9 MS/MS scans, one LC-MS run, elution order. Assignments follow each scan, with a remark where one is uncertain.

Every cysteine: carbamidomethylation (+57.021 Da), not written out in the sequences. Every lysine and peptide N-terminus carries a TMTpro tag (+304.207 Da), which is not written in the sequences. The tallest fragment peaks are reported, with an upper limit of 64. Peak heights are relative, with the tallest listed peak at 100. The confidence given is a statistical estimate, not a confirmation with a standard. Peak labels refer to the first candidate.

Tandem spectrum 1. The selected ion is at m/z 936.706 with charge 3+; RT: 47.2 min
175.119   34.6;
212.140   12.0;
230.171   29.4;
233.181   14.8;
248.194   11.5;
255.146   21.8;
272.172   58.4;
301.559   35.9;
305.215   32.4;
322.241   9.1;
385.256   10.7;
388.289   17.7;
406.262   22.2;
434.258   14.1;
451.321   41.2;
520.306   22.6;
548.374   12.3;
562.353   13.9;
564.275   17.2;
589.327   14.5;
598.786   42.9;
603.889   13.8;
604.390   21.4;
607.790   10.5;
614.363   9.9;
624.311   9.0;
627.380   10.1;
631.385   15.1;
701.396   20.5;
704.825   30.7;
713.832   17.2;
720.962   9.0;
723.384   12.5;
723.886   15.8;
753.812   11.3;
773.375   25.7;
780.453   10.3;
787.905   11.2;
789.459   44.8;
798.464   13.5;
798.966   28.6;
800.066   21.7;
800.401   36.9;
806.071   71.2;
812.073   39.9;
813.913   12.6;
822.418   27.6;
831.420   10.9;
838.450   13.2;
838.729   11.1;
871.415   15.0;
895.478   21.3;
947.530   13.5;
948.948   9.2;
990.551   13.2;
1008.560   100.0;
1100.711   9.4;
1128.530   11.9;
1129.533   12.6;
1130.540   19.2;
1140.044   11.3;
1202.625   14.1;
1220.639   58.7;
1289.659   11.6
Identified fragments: {"175.119": "y1 +R", "272.172": "y2 +P", "385.256": "y3 +I", "614.363": "y5 +TQ", "701.396": "y6 +S", "838.450": "y7 +H", "895.478": "y8 +G", "1008.560": "y9 +L", "1220.639": "y11 +PD", "406.262": "b1 +T", "520.306": "b2 +N", "255.146": "y2-NH3", "990.551": "y9-H2O", "1202.625": "y11-H2O", "1289.659": "y12-H3PO4", "723.384": "y13-H3PO4++", "787.905": "y14-H3PO4++", "589.327": "b3-H3PO4", "305.215": "cleaved tag", "723.886": "y13-H3PO4++ 13C"}
Best match: TNS[Phospho]S[Phospho]DS[Phospho]ERS[Phospho]PDLGHSTQIPR
Match confidence: 0.99
Chemical formula: C95[13C]7H171N31[15N]2O51P4; Protein: Phosphofurin acidic cluster sorting protein 1 (Pacs1, Q8K212); Taxon: Mus musculus; Stretches of unproven order: S3-S9, P10-D11, T16-Q17

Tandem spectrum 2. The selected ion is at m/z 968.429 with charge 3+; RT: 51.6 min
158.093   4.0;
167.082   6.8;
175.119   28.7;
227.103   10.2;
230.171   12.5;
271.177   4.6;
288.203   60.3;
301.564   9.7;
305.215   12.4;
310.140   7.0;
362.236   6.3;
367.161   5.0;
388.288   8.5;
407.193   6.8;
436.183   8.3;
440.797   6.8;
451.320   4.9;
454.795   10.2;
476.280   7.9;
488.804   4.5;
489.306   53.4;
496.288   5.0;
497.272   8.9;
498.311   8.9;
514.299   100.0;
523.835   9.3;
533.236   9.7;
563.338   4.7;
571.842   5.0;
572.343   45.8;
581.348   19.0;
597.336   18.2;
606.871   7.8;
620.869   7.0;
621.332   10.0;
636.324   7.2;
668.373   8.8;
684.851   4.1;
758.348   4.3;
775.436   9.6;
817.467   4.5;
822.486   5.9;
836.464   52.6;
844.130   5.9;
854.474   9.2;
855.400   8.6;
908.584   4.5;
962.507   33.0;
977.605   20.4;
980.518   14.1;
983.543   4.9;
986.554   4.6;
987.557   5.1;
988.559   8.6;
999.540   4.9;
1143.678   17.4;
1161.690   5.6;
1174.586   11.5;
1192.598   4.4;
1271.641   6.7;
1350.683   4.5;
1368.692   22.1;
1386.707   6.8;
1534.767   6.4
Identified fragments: {"175.119": "y1 +R", "288.203": "y2 +I", "514.299": "y4 +PE", "362.236": "b1 +G", "476.280": "b2 +N", "908.584": "b3 +K", "454.795": "b3++", "158.093": "y1-NH3", "271.177": "y2-NH3", "496.288": "y4-H2O", "497.272": "y4-NH3", "597.336": "y5-H3PO4", "668.373": "y6-H3PO4", "836.464": "y8-H3PO4", "977.605": "b4-H3PO4", "489.306": "b4-H3PO4++", "621.332": "b6-H3PO4++", "227.103": "int. PE", "310.140": "int. PPD", "367.161": "int. PPDG", "407.193": "int. PPPD", "305.215": "cleaved tag"}
Best match: GNKS[Phospho]PS[Phospho]PPPDGS[Phospho]PAAT[Phospho]PEIR
Match confidence: 0.50
Other possibilities: something else [0.50]

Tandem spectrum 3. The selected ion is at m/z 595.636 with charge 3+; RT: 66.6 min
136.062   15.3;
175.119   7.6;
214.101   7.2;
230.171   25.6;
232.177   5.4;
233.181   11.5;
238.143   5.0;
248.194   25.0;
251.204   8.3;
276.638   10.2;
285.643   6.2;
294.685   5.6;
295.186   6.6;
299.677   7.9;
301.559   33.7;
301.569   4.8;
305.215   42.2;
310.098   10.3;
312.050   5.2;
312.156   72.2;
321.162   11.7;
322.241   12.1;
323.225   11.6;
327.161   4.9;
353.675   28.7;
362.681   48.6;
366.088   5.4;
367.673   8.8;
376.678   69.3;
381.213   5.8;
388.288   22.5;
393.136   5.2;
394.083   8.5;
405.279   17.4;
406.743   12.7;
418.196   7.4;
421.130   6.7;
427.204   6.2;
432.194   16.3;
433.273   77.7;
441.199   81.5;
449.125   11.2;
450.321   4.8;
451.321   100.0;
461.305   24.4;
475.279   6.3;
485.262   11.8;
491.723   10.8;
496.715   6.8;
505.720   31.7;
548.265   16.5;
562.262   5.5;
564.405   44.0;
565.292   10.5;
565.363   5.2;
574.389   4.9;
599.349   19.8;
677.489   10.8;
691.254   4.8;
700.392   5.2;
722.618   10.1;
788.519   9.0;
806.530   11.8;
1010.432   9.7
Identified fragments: no ion series assigned
Best match: unidentified

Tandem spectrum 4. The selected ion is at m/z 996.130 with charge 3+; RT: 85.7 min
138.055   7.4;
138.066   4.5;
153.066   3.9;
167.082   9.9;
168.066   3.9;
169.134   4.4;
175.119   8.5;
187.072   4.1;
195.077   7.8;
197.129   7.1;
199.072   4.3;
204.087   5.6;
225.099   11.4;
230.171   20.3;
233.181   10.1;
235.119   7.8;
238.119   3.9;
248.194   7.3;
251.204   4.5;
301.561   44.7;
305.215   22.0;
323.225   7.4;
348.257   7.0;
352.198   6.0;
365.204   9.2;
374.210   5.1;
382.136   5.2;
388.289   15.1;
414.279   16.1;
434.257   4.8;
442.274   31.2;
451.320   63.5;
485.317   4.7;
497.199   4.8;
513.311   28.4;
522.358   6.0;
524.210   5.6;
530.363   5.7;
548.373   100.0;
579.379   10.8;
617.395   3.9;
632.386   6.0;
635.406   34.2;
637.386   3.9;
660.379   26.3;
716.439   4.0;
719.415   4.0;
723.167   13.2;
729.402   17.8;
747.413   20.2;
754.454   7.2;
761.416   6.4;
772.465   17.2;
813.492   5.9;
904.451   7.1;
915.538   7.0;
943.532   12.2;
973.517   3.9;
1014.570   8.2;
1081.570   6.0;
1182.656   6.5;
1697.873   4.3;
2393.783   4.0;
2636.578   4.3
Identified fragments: {"451.320": "y1 +K", "548.373": "y2 +P", "635.406": "y3 +S", "772.465": "y4 +H", "442.274": "b1 +H", "513.311": "b2 +A", "660.379": "b3 +F", "747.413": "b4 +S", "374.210": "b4++", "943.532": "b6 +PV", "1014.570": "b7 +A", "530.363": "y2-H2O", "617.395": "y3-H2O", "754.454": "y4-H2O", "729.402": "b4-H2O", "365.204": "b4-H2O++", "1182.656": "b9-H3PO4", "414.279": "a1", "485.317": "a2", "632.386": "a3", "719.415": "a4", "915.538": "a6", "169.134": "int. PV-CO", "187.072": "int. GE", "197.129": "int. PV", "225.099": "int. HS", "352.198": "int. TLH", "305.215": "cleaved tag"}
Best match: HAFSPVAS[Phospho]VES[Phospho]AS[Phospho]GETLHSPK
Match confidence: 0.35
Other possibilities: HAFSPVAS[Phospho]VES[Phospho]ASGET[Phospho]LHSPK [0.25]; HAFSPVAS[Phospho]VESAS[Phospho]GET[Phospho]LHSPK [0.20]; HAFSPVASVES[Phospho]AS[Phospho]GET[Phospho]LHSPK [0.15]
Protein: Alpha-2-HS-glycoprotein (Ahsg, P29699); Taxon: Mus musculus

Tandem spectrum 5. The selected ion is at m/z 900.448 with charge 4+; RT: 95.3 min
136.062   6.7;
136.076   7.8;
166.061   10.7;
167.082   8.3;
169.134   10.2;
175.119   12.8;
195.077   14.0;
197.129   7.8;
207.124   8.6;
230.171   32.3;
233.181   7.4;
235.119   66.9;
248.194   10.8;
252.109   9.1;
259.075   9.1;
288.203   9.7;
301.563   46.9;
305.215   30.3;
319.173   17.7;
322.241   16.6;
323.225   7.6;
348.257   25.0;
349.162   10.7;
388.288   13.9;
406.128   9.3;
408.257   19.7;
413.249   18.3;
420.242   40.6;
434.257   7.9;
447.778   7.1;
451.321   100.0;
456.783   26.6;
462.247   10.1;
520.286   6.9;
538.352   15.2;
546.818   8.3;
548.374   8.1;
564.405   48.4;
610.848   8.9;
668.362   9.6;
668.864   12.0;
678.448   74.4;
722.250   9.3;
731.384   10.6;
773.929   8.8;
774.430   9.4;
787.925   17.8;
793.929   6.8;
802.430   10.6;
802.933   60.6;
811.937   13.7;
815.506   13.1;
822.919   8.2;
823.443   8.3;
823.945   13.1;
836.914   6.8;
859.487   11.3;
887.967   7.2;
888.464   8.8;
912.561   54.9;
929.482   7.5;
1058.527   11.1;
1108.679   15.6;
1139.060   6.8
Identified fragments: {"451.321": "y1 +K", "564.405": "y2 +I", "678.448": "y3 +N", "815.506": "y4 +H", "408.257": "y4++", "912.561": "y5 +P", "456.783": "y5++", "1108.679": "y7 +PV", "420.242": "b1 +D", "546.818": "b5-H3PO4++", "610.848": "b6-H3PO4++", "668.362": "b7-H3PO4++", "836.914": "b10-H3PO4++", "349.162": "int. PHN", "406.128": "int. EM[Oxidation]E", "462.247": "int. PHNI", "305.215": "cleaved tag", "668.864": "b7-H3PO4++ 13C"}
Best match: DGNKS[Phospho]QDS[Phospho]GIAEM[Oxidation]EELPVPHNIK with an M+2 precursor
Match confidence: 0.99
Chemical formula: C129[13C]21H247N33[15N]6O55P2S; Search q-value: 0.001; Protein: Phytanoyl-CoA hydroxylase-interacting protein-like (Phyhipl, Q8BGT8); Taxon: Mus musculus; Stretches of unproven order: G2-L16, P17-V18

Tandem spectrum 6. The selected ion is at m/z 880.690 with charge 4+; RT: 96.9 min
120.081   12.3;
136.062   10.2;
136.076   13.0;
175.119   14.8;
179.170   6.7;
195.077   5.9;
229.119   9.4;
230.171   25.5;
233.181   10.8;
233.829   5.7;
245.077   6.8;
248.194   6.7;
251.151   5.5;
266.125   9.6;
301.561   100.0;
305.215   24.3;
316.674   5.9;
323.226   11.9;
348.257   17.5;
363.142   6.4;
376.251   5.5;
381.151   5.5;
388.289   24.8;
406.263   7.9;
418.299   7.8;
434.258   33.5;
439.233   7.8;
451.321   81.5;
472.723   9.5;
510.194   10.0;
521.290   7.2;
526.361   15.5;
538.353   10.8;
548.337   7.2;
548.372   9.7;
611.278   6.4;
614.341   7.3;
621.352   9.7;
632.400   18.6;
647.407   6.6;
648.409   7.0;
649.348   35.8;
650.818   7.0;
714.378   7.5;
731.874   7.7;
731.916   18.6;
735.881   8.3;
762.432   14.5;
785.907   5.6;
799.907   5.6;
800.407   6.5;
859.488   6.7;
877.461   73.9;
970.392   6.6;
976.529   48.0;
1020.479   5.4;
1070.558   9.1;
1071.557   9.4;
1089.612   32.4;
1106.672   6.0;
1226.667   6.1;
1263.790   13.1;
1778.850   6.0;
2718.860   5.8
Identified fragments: {"451.321": "y1 +K", "434.258": "b1 +E", "521.290": "b2 +S", "649.348": "b3 +Q", "762.432": "b4 +I", "877.461": "b5 +D", "976.529": "b6 +V", "1089.612": "b7 +L", "1226.667": "b8 +H", "799.907": "b11++ +QDE", "526.361": "y4-H3PO4++", "1263.790": "y6-H3PO4", "632.400": "y6-H3PO4++", "406.263": "a1", "621.352": "a3", "229.119": "int. ID", "245.077": "int. DE", "251.151": "int. LH", "266.125": "int. HQ", "381.151": "int. HQD", "510.194": "int. HQDE", "136.076": "immonium Y", "305.215": "cleaved tag", "800.407": "b11++ 13C"}
Best match: ESQIDVLHQDELDS[Phospho]YPDS[Phospho]VKK with an M+2 precursor
Match confidence: 0.55
Other possibilities: ESQIDVLHQDELDSY[Phospho]PDS[Phospho]VKK with an M+2 precursor [0.40]
Protein: Nectin-3 (Nectin3, Q9JLB9); Taxon: Mus musculus

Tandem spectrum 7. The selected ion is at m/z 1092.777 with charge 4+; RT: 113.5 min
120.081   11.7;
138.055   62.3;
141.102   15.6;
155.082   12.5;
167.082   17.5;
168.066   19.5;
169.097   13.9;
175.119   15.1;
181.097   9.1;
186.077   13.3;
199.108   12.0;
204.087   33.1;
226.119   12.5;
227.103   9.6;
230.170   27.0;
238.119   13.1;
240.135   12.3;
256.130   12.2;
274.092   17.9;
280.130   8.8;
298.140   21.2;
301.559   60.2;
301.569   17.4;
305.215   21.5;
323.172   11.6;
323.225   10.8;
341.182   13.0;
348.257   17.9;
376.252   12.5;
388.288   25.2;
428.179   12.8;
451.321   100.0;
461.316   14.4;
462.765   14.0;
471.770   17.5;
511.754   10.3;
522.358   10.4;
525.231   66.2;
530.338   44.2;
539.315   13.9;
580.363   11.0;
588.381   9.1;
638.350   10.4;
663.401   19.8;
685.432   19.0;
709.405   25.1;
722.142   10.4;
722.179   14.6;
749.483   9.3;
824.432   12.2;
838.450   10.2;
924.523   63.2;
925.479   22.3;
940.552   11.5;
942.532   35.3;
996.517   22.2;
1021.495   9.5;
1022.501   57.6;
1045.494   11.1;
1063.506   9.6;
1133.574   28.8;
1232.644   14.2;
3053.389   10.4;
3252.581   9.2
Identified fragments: {"451.321": "y1 +K", "580.363": "y2 +E", "709.405": "y3 +E", "824.432": "y4 +D", "996.517": "y6 +AT", "1133.574": "y7 +H", "1232.644": "y8 +V", "461.316": "b1 +R", "838.450": "b4 +S[Phospho]PL", "925.479": "b5 +S", "530.338": "b2-H3PO4", "942.532": "b6-H3PO4", "1022.501": "b6-H2O", "471.770": "b6-H3PO4++", "511.754": "b6-H2O++", "238.119": "int. APS-H2O", "240.135": "int. PAA", "256.130": "int. APS", "280.130": "int. PEA-H2O", "298.140": "int. PEA", "341.182": "int. PAAT", "428.179": "int. PSQD", "525.231": "int. PPSQD", "305.215": "cleaved tag"}
Best match: RS[Phospho]PLSDPPSQDPT[Phospho]PAATPEAPSAISTVVHATDEEK with an M+1 precursor
Match confidence: 0.25
Other possibilities: RS[Phospho]PLSDPPSQDPTPAAT[Phospho]PEAPSAISTVVHATDEEK with an M+1 precursor [0.20]; RS[Phospho]PLSDPPS[Phospho]QDPTPAATPEAPSAISTVVHATDEEK with an M+1 precursor [0.10]; RS[Phospho]PLSDPPS[Phospho]Q[Deamidated]DPTPAATPEAPSAISTVVHATDEEK [0.10]; something else [0.35]

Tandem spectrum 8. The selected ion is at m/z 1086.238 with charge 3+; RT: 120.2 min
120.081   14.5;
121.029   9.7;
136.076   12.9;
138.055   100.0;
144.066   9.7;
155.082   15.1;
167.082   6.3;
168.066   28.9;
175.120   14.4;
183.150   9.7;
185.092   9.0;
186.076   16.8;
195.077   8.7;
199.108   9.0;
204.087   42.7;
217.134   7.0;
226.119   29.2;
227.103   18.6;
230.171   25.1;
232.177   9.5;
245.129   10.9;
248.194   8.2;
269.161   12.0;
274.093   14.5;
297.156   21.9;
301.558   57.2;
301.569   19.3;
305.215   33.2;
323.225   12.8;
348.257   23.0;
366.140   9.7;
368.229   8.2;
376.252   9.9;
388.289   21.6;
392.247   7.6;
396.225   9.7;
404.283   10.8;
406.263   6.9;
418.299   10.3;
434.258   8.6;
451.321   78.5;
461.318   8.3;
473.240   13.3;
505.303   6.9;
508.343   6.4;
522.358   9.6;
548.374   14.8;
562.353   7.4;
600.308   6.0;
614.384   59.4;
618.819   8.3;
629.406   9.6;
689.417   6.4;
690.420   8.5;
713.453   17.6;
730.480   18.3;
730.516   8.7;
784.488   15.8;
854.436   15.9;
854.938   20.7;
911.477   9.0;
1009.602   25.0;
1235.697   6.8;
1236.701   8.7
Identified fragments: {"451.321": "y1 +K", "614.384": "y2 +Y", "713.453": "y3 +V", "784.488": "y4 +A", "1009.602": "y7 +PGA", "505.303": "y7++", "1235.697": "y9 +PE", "461.318": "b1 +R", "629.406": "b3-H2O", "854.436": "b15-H3PO4++", "226.119": "int. PGA", "297.156": "int. PGAA", "396.225": "int. PGAAV", "473.240": "int. PFLD", "120.081": "immonium F", "136.076": "immonium Y", "305.215": "cleaved tag", "854.938": "b15-H3PO4++ 13C", "1236.701": "y9 13C"}
Best match: RVSGGSGSSSS[Phospho]PFLDLTPEPGAAVYK with an M+2 precursor
Match confidence: 0.45
Other possibilities: RVSGGSGSSS[Phospho]SPFLDLTPEPGAAVYK with an M+2 precursor [0.15]; RVSGGSGSS[Phospho]SSPFLDLTPEPGAAVYK with an M+2 precursor [0.10]; RVSGGSGS[Phospho]SSSPFLDLTPEPGAAVYK with an M+2 precursor [0.10]; something else [0.20]

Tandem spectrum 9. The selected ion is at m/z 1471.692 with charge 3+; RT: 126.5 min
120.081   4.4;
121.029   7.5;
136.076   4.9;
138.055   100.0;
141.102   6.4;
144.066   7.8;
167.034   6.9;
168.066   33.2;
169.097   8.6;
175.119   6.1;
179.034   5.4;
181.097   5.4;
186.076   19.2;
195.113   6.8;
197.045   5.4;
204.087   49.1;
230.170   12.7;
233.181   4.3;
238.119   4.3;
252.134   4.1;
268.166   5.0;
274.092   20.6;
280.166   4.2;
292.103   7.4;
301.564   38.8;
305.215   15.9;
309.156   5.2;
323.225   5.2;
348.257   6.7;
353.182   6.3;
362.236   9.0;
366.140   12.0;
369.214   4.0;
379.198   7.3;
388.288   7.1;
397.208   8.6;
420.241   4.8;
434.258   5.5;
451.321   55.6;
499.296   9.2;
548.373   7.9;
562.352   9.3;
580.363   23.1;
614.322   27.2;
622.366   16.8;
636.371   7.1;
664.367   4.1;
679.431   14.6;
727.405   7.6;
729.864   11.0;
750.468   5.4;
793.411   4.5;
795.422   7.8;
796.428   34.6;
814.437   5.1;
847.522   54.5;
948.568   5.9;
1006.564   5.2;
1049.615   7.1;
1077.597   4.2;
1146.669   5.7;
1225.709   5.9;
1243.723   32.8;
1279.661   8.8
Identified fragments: {"451.321": "y1 +K", "580.363": "y2 +E", "679.431": "y3 +V", "750.468": "y4 +A", "847.522": "y5 +P", "948.568": "y6 +T", "1049.615": "y7 +T", "1146.669": "y8 +P", "1243.723": "y9 +P", "622.366": "y9++", "362.236": "b1 +G", "499.296": "b2 +H", "614.322": "b3 +D", "727.405": "b4 +L", "562.352": "y2-H2O", "1225.709": "y9-H2O", "796.428": "b5-H3PO4", "1006.564": "b7-H3PO4", "1077.597": "b8-H3PO4", "1279.661": "b10-H3PO4", "141.102": "int. PA-CO", "169.097": "int. PA", "195.113": "int. PP", "268.166": "int. PAV", "369.214": "int. PLAS", "397.208": "int. PPTT", "136.076": "immonium Y", "305.215": "cleaved tag"}
Best match: GHDLS[Phospho]PLASDILTNTS[Phospho]GSMDEGDDYLPPTTPAVEK with an M+1 precursor
Match confidence: 0.20
Other possibilities: GHDLS[Phospho]PLASDILTNTSGS[Phospho]MDEGDDYLPPTTPAVEK with an M+1 precursor [0.15]; GHDLS[Phospho]PLASDILT[Phospho]NTSGSMDEGDDYLPPTTPAVEK with an M+1 precursor [0.15]; GHDLS[Phospho]PLASDILTNT[Phospho]SGSMDEGDDYLPPTTPAVEK with an M+1 precursor [0.15]; something else [0.35]

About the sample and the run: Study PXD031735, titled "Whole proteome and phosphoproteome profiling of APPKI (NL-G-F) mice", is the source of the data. Taxon: Mus musculus. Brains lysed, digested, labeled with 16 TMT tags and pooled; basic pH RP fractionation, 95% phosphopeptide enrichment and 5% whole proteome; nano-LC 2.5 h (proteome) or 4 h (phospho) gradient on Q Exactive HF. Sample conditions: material: brain. Proteins were subjected to digestion with trypsin. Instrument: Q Exactive HF; fragmentation: HCD.